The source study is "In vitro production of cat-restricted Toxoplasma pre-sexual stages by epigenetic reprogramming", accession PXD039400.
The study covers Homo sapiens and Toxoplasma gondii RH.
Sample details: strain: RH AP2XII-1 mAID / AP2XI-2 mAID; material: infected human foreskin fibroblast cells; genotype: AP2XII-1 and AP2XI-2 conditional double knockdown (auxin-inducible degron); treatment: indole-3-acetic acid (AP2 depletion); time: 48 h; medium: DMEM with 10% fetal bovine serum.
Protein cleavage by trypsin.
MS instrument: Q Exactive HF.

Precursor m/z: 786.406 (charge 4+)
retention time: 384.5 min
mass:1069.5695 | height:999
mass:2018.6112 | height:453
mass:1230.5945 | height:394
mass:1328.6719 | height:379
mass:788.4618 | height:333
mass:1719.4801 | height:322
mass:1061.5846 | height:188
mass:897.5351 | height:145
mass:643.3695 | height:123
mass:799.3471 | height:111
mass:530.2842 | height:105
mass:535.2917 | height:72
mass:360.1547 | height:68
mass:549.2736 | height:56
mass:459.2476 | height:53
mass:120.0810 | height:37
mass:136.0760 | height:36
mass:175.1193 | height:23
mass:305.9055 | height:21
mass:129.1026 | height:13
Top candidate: KYVVLFFYPFDFTFVC[+57.0215]PSEILAFHR
Est. probability: 0.90
Next best: nothing close
PTMs: carbamidomethylation on C16
Theoretical neutral mass: 3141.5827 Da
Matched intensity: 52%
Cleavages seen: 7 of 24
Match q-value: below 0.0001
Protein match: Peroxiredoxin (BN1205_006520, A0A0F7V741)
Protein positions: 36-60
Observed mass: 3141.595 Da
Ions assigned:
120.0810,imm F
136.0760,imm Y
175.1193,y1
360.1547,int PFD
459.2476,y3
530.2842,y4
535.2917,y9++
643.3695,y5
897.5351,b7
1069.5695,y9
1328.6719,y11